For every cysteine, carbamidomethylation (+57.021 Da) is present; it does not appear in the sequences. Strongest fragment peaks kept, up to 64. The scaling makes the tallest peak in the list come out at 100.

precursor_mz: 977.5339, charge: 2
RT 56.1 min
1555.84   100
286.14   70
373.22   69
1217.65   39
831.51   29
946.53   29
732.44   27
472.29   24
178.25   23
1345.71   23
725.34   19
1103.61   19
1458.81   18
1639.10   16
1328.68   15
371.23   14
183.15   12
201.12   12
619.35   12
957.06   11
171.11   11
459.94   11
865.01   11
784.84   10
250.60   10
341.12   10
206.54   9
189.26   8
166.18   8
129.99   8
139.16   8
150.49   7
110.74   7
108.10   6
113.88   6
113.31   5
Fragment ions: no assignments
Peptide: unknown
Neutral mass: 1953.053 Da

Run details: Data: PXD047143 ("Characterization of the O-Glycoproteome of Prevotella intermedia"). Source organism: Prevotella intermedia ATCC 25611 = DSM 20706. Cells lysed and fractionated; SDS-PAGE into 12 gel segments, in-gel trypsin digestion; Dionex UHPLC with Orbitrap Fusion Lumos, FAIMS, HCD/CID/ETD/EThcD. Conditions of this sample: strain: ATCC 25611. The digest was prepared with trypsin. MS used: Orbitrap Fusion Lumos.